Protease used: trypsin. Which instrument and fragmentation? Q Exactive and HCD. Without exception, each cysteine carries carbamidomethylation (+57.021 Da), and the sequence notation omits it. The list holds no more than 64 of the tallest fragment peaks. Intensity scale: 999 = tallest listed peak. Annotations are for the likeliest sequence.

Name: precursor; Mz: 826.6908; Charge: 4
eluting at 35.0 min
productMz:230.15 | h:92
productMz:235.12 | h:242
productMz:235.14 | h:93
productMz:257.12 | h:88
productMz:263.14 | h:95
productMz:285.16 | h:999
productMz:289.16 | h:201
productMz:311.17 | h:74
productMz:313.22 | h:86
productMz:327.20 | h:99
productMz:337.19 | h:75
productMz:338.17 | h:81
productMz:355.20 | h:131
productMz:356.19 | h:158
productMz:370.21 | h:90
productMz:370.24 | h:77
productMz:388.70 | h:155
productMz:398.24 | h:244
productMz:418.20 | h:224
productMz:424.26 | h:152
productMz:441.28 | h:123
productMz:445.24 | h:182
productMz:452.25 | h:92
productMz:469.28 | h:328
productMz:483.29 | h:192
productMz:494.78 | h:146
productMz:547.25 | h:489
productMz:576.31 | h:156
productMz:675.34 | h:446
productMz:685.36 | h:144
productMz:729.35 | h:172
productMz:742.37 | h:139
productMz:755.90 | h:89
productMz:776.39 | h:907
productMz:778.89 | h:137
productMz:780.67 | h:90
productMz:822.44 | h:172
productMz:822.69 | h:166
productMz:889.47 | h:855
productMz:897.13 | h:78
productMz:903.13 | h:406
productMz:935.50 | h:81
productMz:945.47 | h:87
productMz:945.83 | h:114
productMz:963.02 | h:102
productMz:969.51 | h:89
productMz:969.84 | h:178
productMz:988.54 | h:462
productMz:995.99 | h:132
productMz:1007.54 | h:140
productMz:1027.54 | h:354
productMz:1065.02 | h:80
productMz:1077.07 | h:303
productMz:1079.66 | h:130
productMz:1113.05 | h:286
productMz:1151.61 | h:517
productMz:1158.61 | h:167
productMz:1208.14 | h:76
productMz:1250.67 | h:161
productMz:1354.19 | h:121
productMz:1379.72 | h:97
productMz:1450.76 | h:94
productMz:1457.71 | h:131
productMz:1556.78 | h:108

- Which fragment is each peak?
  230.15 → int TK
235.12 → int PH
235.14 → int VY-CO
263.14 → int VY
285.16 → b3
289.16 → y3
313.22 → int LAK
338.17 → y6^2
355.20 → int PGSI
370.21 → int KPGS
370.24 → a4
388.70 → y7^2
398.24 → b4
418.20 → y4
441.28 → a5
445.24 → y8^2
452.25 → b5-NH3
469.28 → b5
483.29 → int PGSIK
494.78 → y9^2
547.25 → y5
576.31 → y10^2
675.34 → y6
685.36 → b19^3
742.37 → y19^3
776.39 → y7
822.44 → precursor-NH3^4
822.69 → precursor-NH3^4+i
889.47 → y8
903.13 → y24^3
945.47 → y16^2
945.83 → y25^3
963.02 → b18^2
969.51 → y26^3
969.84 → y26^3+i
988.54 → y9
995.99 → y17^2
1027.54 → b19^2
1077.07 → b20^2
1079.66 → b11
1113.05 → y19^2
1151.61 → y10
1158.61 → b21^2
1208.14 → b22^2
1250.67 → y11
1354.19 → y24^2
1379.72 → y12
1450.76 → y13

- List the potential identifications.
  GQVLAKPGSIKPHTYFEAQ[+0.9840]VYVLTKEEGGR (prob. 99%)

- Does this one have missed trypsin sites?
  1 found, after K25.

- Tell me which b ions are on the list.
  b3, b4, b5, b11, b18, b19, b20, b21 and b22.

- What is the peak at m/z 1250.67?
  The signal at m/z 1250.67 corresponds to y11, namely the last 11 residues (VYVLTKEEGGR), charge 1+.